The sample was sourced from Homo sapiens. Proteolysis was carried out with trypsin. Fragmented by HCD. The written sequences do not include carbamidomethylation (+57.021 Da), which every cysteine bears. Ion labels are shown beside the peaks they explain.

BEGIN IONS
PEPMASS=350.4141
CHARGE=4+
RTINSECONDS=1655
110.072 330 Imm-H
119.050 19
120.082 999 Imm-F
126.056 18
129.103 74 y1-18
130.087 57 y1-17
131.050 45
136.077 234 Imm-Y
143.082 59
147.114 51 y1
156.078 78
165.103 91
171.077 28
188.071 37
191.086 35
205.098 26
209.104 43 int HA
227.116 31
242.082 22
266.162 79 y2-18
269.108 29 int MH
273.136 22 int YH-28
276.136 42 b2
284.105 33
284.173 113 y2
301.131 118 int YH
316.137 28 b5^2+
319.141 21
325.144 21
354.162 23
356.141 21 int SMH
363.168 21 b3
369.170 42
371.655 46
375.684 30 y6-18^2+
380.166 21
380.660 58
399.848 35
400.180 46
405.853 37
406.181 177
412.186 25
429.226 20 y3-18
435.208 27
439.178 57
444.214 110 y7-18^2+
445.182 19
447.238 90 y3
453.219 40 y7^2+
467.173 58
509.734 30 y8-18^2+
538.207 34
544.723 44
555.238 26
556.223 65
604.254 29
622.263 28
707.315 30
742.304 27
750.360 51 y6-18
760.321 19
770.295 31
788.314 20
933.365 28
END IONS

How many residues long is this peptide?
11 residues.

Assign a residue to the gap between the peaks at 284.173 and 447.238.
gap=163.065; residue=tyrosine (Y); residue mass=163.063

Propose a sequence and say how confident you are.
FQSMHASYYHK
Probability: 0.99

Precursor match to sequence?
The theoretical value, m/z 350.4119, yields a relative error of +6.2 ppm.